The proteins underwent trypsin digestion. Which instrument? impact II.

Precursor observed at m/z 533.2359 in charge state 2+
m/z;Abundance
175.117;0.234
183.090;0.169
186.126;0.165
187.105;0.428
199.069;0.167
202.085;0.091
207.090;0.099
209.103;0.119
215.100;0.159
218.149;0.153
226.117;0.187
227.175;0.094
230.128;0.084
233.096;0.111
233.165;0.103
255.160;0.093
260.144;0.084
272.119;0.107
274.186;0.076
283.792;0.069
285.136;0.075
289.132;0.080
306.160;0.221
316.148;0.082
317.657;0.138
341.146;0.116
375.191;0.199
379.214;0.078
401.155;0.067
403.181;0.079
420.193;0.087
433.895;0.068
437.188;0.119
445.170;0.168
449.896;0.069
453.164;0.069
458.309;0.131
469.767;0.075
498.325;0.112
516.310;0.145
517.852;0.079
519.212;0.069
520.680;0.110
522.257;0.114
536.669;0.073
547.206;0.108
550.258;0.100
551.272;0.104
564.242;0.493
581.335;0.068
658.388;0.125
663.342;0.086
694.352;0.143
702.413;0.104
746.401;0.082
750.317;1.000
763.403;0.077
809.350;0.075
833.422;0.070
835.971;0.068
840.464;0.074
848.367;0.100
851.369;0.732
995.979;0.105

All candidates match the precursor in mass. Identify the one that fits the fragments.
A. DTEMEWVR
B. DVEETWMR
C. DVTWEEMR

Pick C, DVTWEEMR.

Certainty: very strong
Fragment assignments: 175.12: y1 | 306.16: y2 | 564.24: y4 | 750.32: y5 | 851.37: y6 | 215.10: b2 | 316.15: b3 | 289.13: y2-NH3 | 547.21: y4-NH3 | 187.11: a2 | 445.17: internal WEE